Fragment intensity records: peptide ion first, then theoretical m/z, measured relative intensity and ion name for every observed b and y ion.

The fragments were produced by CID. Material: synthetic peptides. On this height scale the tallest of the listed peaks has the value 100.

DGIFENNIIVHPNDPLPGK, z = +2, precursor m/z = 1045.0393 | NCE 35
301.187 -> 10 (y3)
414.271 -> 1 (y4)
433.208 -> 1 (b4)
511.324 -> 55 (y5)
537.291 -> 3 (y10^2+)
562.251 -> 1 (b5)
626.351 -> 3 (y6)
650.375 -> 1 (y12^2+)
675.346 -> 1 (b12^2+)
676.294 -> 4 (b6)
707.396 -> 1 (y13^2+)
732.367 -> 1 (b13^2+)
740.394 -> 6 (y7)
764.418 -> 7 (y14^2+)
790.337 -> 4 (b7)
837.446 -> 69 (y8)
838.407 -> 20 (b15^2+)
902.473 -> 8 (y16^2+)
903.421 -> 20 (b8)
943.476 -> 1 (b17^2+)
959.015 -> 3 (y17^2+)
971.987 -> 3 (b18^2+)
974.505 -> 50 (y9)
1016.505 -> 7 (b9)
1073.574 -> 27 (y10)
1115.573 -> 10 (b10)
1186.658 -> 37 (y11)
1252.632 -> 54 (b11)
1299.742 -> 7 (y12)
1349.685 -> 1 (b12)
1413.785 -> 6 (y13)
1463.728 -> 9 (b13)
1527.828 -> 6 (y14)
1578.755 -> 100 (b14)
1656.870 -> 3 (y15)
1675.807 -> 1 (b15)
1788.891 -> 36 (b16)
1803.939 -> 1 (y16)
1885.944 -> 1 (b17)
1917.023 -> 1 (y17)
1942.966 -> 1 (b18)

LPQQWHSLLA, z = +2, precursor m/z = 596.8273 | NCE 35
203.139 -> 7 (y2)
211.144 -> 2 (b2)
316.223 -> 1 (y3)
339.203 -> 2 (b3)
363.700 -> 1 (y6^2+)
395.703 -> 4 (b6^2+)
403.255 -> 3 (y4)
427.730 -> 1 (y7^2+)
439.219 -> 18 (b7^2+)
467.261 -> 5 (b4)
491.759 -> 4 (y8^2+)
495.761 -> 100 (b8^2+)
540.285 -> 43 (y9^2+)
540.314 -> 43 (y5)
552.303 -> 88 (b9^2+)
653.341 -> 5 (b5)
726.393 -> 5 (y6)
790.399 -> 10 (b6)
854.452 -> 4 (y7)
877.432 -> 7 (b7)
982.510 -> 3 (y8)
990.516 -> 22 (b8)
1079.563 -> 1 (y9)
1103.600 -> 1 (b9)

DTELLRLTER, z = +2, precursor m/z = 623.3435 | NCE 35
175.119 -> 1 (y1)
217.082 -> 1 (b2)
304.162 -> 1 (y2)
337.701 -> 1 (y5^2+)
346.124 -> 2 (b3)
364.701 -> 1 (b6^2+)
394.243 -> 1 (y6^2+)
405.209 -> 2 (y3)
421.243 -> 1 (b7^2+)
450.785 -> 16 (y7^2+)
459.209 -> 2 (b4)
471.766 -> 1 (b8^2+)
518.293 -> 7 (y4)
536.288 -> 1 (b9^2+)
565.830 -> 100 (y9^2+)
572.293 -> 1 (b5)
674.394 -> 1 (y5)
728.394 -> 4 (b6)
787.478 -> 1 (y6)
841.478 -> 2 (b7)
900.562 -> 1 (y7)
942.525 -> 2 (b8)
1029.605 -> 1 (y8)
1071.568 -> 12 (b9)

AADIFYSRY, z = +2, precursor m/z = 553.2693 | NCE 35
182.081 -> 16 (y1)
258.108 -> 24 (b3)
294.642 -> 1 (y4^2+)
338.182 -> 10 (y2)
368.177 -> 1 (y5^2+)
371.193 -> 33 (b4)
425.214 -> 30 (y3)
462.732 -> 54 (b8^2+)
482.232 -> 4 (y7^2+)
518.261 -> 46 (b5)
588.278 -> 68 (y4)
681.324 -> 22 (b6)
735.346 -> 100 (y5)
768.356 -> 6 (b7)
848.430 -> 10 (y6)
924.457 -> 74 (b8)
963.457 -> 14 (y7)
1034.494 -> 1 (y8)

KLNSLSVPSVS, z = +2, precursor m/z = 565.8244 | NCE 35
205.118 -> 1 (y2)
242.186 -> 1 (b2)
292.150 -> 1 (y3)
322.192 -> 1 (b6^2+)
356.229 -> 1 (b3)
389.203 -> 88 (y4)
420.253 -> 1 (b8^2+)
443.261 -> 1 (b4)
463.769 -> 1 (b9^2+)
488.271 -> 6 (y5)
513.303 -> 40 (b10^2+)
556.345 -> 24 (b5)
575.304 -> 3 (y6)
643.377 -> 5 (b6)
688.388 -> 1 (y7)
742.446 -> 100 (b7)
775.420 -> 1 (y8)
839.499 -> 1 (b8)
889.463 -> 1 (y9)
926.531 -> 5 (b9)
1002.547 -> 1 (y10)
1025.599 -> 3 (b10)

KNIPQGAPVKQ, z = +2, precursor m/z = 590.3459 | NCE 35
243.145 -> 2 (b2)
275.171 -> 7 (y2)
291.174 -> 1 (b5^2+)
300.179 -> 1 (y6^2+)
319.685 -> 1 (b6^2+)
355.203 -> 1 (b7^2+)
356.229 -> 15 (b3)
364.208 -> 1 (y7^2+)
374.240 -> 3 (y3)
403.730 -> 1 (b8^2+)
412.735 -> 4 (y8^2+)
453.264 -> 3 (b9^2+)
453.282 -> 3 (b4)
469.277 -> 2 (y9^2+)
471.293 -> 22 (y4)
517.311 -> 100 (b10^2+)
526.298 -> 7 (y10^2+)
542.330 -> 4 (y5)
581.341 -> 36 (b5)
599.351 -> 4 (y6)
638.362 -> 2 (b6)
709.399 -> 28 (b7)
727.410 -> 1 (y7)
806.452 -> 6 (b8)
824.462 -> 54 (y8)
905.520 -> 34 (b9)
937.547 -> 7 (y9)
1033.615 -> 22 (b10)
1051.589 -> 14 (y10)

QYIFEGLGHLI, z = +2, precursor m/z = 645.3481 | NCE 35
245.186 -> 6 (y2)
292.129 -> 13 (b2)
382.245 -> 9 (y3)
405.213 -> 21 (b3)
439.266 -> 64 (y4)
443.245 -> 9 (y8^2+)
499.787 -> 18 (y9^2+)
523.259 -> 15 (b9^2+)
552.282 -> 20 (b4)
552.350 -> 20 (y5)
579.801 -> 49 (b10^2+)
581.319 -> 3 (y10^2+)
609.372 -> 100 (y6)
681.324 -> 8 (b5)
738.346 -> 40 (b6)
738.414 -> 40 (y7)
851.430 -> 11 (b7)
885.483 -> 77 (y8)
908.451 -> 3 (b8)
998.567 -> 28 (y9)
1045.510 -> 6 (b9)
1158.594 -> 1 (b10)
1161.630 -> 1 (y10)

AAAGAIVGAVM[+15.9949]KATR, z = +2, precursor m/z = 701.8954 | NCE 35
214.119 -> 1 (b3)
271.140 -> 6 (b4)
276.167 -> 3 (y2)
342.177 -> 18 (b5)
347.204 -> 5 (y3)
425.234 -> 2 (y8^2+)
455.261 -> 22 (b6)
474.768 -> 4 (y9^2+)
475.299 -> 7 (y4)
531.310 -> 15 (y10^2+)
554.330 -> 12 (b7)
566.829 -> 5 (y11^2+)
595.340 -> 19 (y12^2+)
611.351 -> 6 (b8)
622.334 -> 12 (y5)
630.858 -> 19 (y13^2+)
666.377 -> 6 (y14^2+)
682.388 -> 6 (b9)
721.403 -> 11 (y6)
781.457 -> 4 (b10)
792.440 -> 15 (y7)
849.461 -> 100 (y8)
928.492 -> 2 (b11)
948.530 -> 74 (y9)
1056.587 -> 2 (b12)
1061.614 -> 21 (y10)
1127.624 -> 3 (b13)
1132.651 -> 3 (y11)
1189.672 -> 2 (y12)
1228.672 -> 3 (b14)
1260.709 -> 1 (y13)

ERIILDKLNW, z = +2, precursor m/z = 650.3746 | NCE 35
205.097 -> 7 (y1)
286.151 -> 11 (b2)
313.205 -> 1 (b5^2+)
319.140 -> 30 (y2)
338.177 -> 1 (y5^2+)
394.719 -> 1 (y6^2+)
399.235 -> 8 (b3)
432.224 -> 7 (y3)
434.766 -> 2 (b7^2+)
451.261 -> 1 (y7^2+)
491.308 -> 23 (b8^2+)
507.803 -> 4 (y8^2+)
512.319 -> 42 (b4)
548.330 -> 90 (b9^2+)
560.319 -> 34 (y4)
585.853 -> 72 (y9^2+)
625.403 -> 50 (b5)
675.346 -> 12 (y5)
740.430 -> 100 (b6)
788.430 -> 13 (y6)
868.525 -> 45 (b7)
901.514 -> 3 (y7)
981.609 -> 61 (b8)
1014.598 -> 7 (y8)
1095.652 -> 4 (b9)
1170.699 -> 1 (y9)

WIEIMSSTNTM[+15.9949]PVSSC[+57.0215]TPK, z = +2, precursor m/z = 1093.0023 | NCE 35
345.213 -> 2 (y3)
429.213 -> 10 (b3)
505.244 -> 4 (y4)
542.297 -> 7 (b4)
562.260 -> 1 (y10^2+)
592.276 -> 19 (y5)
619.281 -> 1 (y11^2+)
673.338 -> 10 (b5)
679.308 -> 40 (y6)
713.321 -> 1 (y13^2+)
756.837 -> 3 (y14^2+)
760.370 -> 4 (b6)
778.376 -> 2 (y7)
822.357 -> 2 (y15^2+)
847.402 -> 4 (b7)
875.429 -> 100 (y8)
878.899 -> 7 (y16^2+)
948.450 -> 6 (b8)
1022.465 -> 22 (y9)
1062.492 -> 19 (b9)
1123.512 -> 10 (y10)
1163.540 -> 10 (b10)
1237.555 -> 17 (y11)
1310.576 -> 23 (b11)
1338.603 -> 17 (y12)
1407.628 -> 4 (b12)
1425.635 -> 18 (y13)
1506.697 -> 13 (b13)
1512.667 -> 30 (y14)
1593.729 -> 4 (b14)
1643.707 -> 14 (y15)
1680.761 -> 1 (b15)
1756.791 -> 3 (y16)
1840.791 -> 2 (b16)
1885.834 -> 2 (y17)
1941.839 -> 7 (b17)

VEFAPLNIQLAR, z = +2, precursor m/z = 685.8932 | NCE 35
229.118 -> 7 (b2)
246.156 -> 2 (y2)
357.716 -> 1 (y6^2+)
359.240 -> 3 (y3)
376.187 -> 16 (b3)
414.259 -> 1 (y7^2+)
447.224 -> 23 (b4)
462.785 -> 18 (y8^2+)
487.299 -> 8 (y4)
498.303 -> 5 (y9^2+)
544.277 -> 1 (b5)
571.838 -> 25 (y10^2+)
600.383 -> 3 (y5)
636.359 -> 2 (y11^2+)
657.361 -> 3 (b6)
714.426 -> 5 (y6)
771.404 -> 2 (b7)
827.510 -> 2 (y7)
884.488 -> 4 (b8)
924.562 -> 100 (y8)
995.600 -> 13 (y9)
1012.546 -> 2 (b9)
1125.630 -> 3 (b10)
1142.668 -> 15 (y10)
1196.667 -> 2 (b11)
1271.711 -> 1 (y11)

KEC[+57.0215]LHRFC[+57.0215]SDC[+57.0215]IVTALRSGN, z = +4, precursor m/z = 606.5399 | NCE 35
190.082 -> 1 (y2)
217.111 -> 1 (y4^2+)
223.444 -> 1 (b5^3+)
258.145 -> 1 (b2)
266.133 -> 1 (b4^2+)
273.653 -> 1 (y5^2+)
277.114 -> 4 (y3)
309.172 -> 3 (y6^2+)
324.501 -> 1 (b7^3+)
334.663 -> 1 (b5^2+)
359.696 -> 18 (y7^2+)
406.855 -> 1 (b9^3+)
409.230 -> 8 (y8^2+)
412.713 -> 1 (b6^2+)
418.175 -> 1 (b3)
433.215 -> 13 (y4)
445.197 -> 2 (b10^3+)
486.248 -> 3 (b7^2+)
498.541 -> 7 (b11^3+)
531.260 -> 6 (b4)
536.236 -> 17 (b12^3+)
545.787 -> 5 (y10^2+)
546.299 -> 48 (y5)
566.263 -> 4 (b8^2+)
585.947 -> 13 (y15^3+)
609.779 -> 1 (b9^2+)
617.337 -> 21 (y6)
626.620 -> 31 (b15^3+)
631.633 -> 3 (y16^3+)
646.817 -> 2 (y12^2+)
664.315 -> 22 (b16^3+)
667.292 -> 5 (b10^2+)
668.318 -> 6 (b5)
669.328 -> 5 (y17^3+)
716.348 -> 36 (b17^3+)
718.384 -> 79 (y7)
722.672 -> 8 (y18^3+)
726.832 -> 9 (y13^2+)
745.359 -> 12 (b18^3+)
747.308 -> 29 (b11^2+)
764.366 -> 27 (b19^3+)
765.686 -> 32 (y19^3+)
800.366 -> 11 (y14^2+)
803.850 -> 100 (b12^2+)
817.453 -> 9 (y8)
824.420 -> 5 (b6)
853.384 -> 47 (b13^2+)
878.417 -> 1 (y15^2+)
903.908 -> 8 (b14^2+)
930.537 -> 1 (y9)
939.426 -> 8 (b15^2+)
971.488 -> 1 (b7)
1003.488 -> 1 (y17^2+)
1083.504 -> 1 (y18^2+)
1090.567 -> 1 (y10)
1205.594 -> 1 (y11)
1218.551 -> 1 (b9)
1606.692 -> 1 (b12)